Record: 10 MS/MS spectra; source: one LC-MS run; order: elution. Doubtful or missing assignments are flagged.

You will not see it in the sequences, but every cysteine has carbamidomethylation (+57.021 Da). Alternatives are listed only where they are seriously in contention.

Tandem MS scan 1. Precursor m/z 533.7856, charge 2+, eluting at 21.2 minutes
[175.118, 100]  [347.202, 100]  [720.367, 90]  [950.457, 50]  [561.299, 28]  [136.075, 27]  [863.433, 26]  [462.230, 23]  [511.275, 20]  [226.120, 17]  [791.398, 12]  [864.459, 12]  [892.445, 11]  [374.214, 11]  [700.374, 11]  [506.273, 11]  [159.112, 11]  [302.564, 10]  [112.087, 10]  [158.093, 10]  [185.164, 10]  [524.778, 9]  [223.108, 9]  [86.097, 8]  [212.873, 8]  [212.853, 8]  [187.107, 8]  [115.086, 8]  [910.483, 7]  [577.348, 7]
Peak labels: 175.118 [y(1) +R]; 347.202 [y(3) +AT]; 462.230 [y(4) +D]; 561.299 [y(5) +V]; 187.107 [b(2) +VS]; 506.273 [b(4) +YR]; 720.367 [b(6) +VD]; 791.398 [b(7) +A]; 892.445 [b(8) +T]; 158.093 [y(1)-NH3]; 223.108 [y(4)-NH3(2+)]; 700.374 [y(6)-NH3]; 863.433 [y(7)-NH3]; 950.457 [y(8)-NH3]; 159.112 [a(2)]; 864.459 [a(8)]; 524.778 [parent-H2O(2+)]; 112.087 [imm. R-NH3]; 136.075 [imm. Y]
Suggested sequence: VSYRVDATR
Confidence: 99%

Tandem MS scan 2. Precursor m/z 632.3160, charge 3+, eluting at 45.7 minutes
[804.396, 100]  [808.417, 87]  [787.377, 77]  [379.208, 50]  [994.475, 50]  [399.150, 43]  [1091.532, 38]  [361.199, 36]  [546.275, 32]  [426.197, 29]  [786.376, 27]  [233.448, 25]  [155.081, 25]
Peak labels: 808.417 [y(7)]; 994.475 [y(9) +GE]; 1091.532 [y(10) +P]; 546.275 [y(10)(2+)]; 379.208 [b(3) +QLH]; 804.396 [b(7)]; 361.199 [b(3)-H2O]; 787.377 [b(7)-NH3]; 155.081 [PG internal]; 399.150 [PGED internal]; 426.197 [PDVN internal]
Suggested sequence: QLHPDVNPGEDAAEKFK
Confidence: 90%

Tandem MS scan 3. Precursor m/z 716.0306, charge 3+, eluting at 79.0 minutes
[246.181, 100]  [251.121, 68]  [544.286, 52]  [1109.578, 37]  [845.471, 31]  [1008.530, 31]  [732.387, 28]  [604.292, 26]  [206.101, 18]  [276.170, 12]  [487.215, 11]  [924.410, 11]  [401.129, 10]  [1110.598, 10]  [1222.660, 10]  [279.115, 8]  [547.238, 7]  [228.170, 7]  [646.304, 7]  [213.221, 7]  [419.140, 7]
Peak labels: 246.181 [y(2) +VK]; 604.292 [y(5) +END]; 732.387 [y(6) +K]; 845.471 [y(7) +I]; 1008.530 [y(8) +Y]; 1109.578 [y(9) +T]; 1222.660 [y(10) +L]; 279.115 [b(2) +MF]; 924.410 [b(8)]; 228.170 [y(2)-H2O]; 251.121 [a(2)]; 276.170 [FK internal]; 419.140 [DSSE internal]; 487.215 [KEND internal]
Suggested sequence: MFKDSSEVLTYIKENDVK
Confidence: 90%

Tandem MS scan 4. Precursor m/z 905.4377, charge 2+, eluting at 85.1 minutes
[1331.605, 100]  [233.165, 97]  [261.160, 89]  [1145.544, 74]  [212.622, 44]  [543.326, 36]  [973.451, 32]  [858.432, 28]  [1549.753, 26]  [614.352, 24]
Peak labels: 543.326 [y(5)]; 858.432 [y(8) +EDA]; 973.451 [y(9) +D]; 1145.544 [y(11) +AT]; 1331.605 [y(13) +GE]; 261.160 [b(2) +LF]; 233.165 [a(2)]
Suggested sequence: LFFAGEATDEDAPGTLR
Confidence: 90%

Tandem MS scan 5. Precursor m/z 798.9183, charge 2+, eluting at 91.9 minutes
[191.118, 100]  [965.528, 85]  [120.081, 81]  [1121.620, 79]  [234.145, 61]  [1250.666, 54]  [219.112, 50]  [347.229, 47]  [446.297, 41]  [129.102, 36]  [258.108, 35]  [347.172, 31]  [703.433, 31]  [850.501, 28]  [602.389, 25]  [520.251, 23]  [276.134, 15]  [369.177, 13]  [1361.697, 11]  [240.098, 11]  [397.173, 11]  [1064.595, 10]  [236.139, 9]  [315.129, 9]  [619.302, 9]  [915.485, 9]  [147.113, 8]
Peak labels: 147.113 [y(1) +K]; 234.145 [y(2) +S]; 347.229 [y(3) +L]; 446.297 [y(4) +V]; 602.389 [y(6) +GV]; 703.433 [y(7) +T]; 850.501 [y(8) +F]; 965.528 [y(9) +D]; 1064.595 [y(10) +V]; 1121.620 [y(11) +G]; 1250.666 [y(12) +E]; 219.112 [b(2) +AF]; 347.172 [b(3) +Q]; 129.102 [y(1)-H2O]; 1361.697 [y(13)-NH3]; 191.118 [a(2)]; 240.098 [QE-H2O internal]; 258.108 [QE internal]; 276.134 [FQ internal]; 315.129 [QEG internal]; 120.081 [imm. F]
Suggested sequence: AFQEGVDFTGVVLSK
Confidence: 99%

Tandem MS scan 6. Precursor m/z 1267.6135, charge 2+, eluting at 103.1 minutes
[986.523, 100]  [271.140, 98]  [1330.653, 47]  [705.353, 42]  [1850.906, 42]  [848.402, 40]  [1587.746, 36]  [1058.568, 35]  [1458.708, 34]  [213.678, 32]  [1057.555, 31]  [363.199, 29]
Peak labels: 363.199 [y(3) +STR]; 705.353 [y(7)]; 986.523 [y(10) +PLA]; 1057.555 [y(11) +A]; 1330.653 [y(14) +GTD]; 1458.708 [y(15) +Q]; 1587.746 [y(16) +E]; 271.140 [b(3) +AAQ]; 848.402 [b(7)]; 1058.568 [y(11) isotope]
Suggested sequence: AAQVWEYVEQGTDAPLAGGDLSTR
Confidence: 90%

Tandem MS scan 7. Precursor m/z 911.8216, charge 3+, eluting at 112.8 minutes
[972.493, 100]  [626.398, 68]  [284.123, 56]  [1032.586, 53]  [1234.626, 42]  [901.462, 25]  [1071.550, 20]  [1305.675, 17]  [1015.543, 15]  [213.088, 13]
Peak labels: 626.398 [y(6)]; 901.462 [y(8) +CD]; 972.493 [y(9) +A]; 1071.550 [y(10) +V]; 1234.626 [y(11) +Y]; 1305.675 [y(12) +A]; 1032.586 [b(10)]; 213.088 [PD internal]; 284.123 [APD internal]
Suggested sequence: QVVEAIHALAPDAIAYVACDPVALAR
Confidence: 90%

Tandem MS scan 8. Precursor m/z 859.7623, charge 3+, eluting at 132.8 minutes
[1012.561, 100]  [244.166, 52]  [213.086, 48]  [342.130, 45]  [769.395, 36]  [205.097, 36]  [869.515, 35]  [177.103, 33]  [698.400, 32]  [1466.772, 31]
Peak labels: 244.166 [y(2) +PK]; 698.400 [y(6)]; 1012.561 [y(10)]; 1466.772 [y(14)]; 213.086 [PD internal]; 342.130 [PDE internal]
Suggested sequence: LGAEMDLFSFPDEIGSGLAVFHPK
Confidence: 60%

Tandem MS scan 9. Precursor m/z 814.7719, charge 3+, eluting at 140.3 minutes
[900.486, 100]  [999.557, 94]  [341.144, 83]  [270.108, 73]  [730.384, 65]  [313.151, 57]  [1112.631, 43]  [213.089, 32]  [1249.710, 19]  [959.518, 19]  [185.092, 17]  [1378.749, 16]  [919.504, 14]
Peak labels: 730.384 [y(8)]; 900.486 [y(10) +GI]; 999.557 [y(11) +V]; 1112.631 [y(12) +L]; 1249.710 [y(13) +H]; 1378.749 [y(14) +E]; 959.518 [y(19)(2+)]; 185.092 [PD-CO internal]; 213.089 [PD internal]; 270.108 [PDG internal]; 341.144 [PDGA internal]
Suggested sequence: ALPDGAPTELVEHLVGIGEAVAAGR
Confidence: 90%

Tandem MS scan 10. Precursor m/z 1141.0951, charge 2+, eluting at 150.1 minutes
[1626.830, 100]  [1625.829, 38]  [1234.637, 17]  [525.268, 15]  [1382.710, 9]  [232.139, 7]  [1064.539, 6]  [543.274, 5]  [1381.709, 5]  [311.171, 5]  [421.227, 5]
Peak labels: 232.139 [y(2) +GR]; 1064.539 [y(9)]; 1234.637 [y(11) +GI]; 1381.709 [y(12) +F]; 1625.829 [y(14) +PF]; 543.274 [b(6)]; 525.268 [b(6)-H2O]
Suggested sequence: SVLDAGLPFFGICFGNQLLGR
Confidence: 90%

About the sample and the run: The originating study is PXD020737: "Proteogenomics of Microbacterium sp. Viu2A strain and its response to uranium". The biological source of the sample is Microbacterium sp. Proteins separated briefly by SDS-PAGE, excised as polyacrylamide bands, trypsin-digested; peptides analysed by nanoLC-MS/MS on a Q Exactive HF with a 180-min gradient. Experimental condition: strain: Viu2A. The sample was digested using trypsin. Note that the instrument was Q Exactive HF.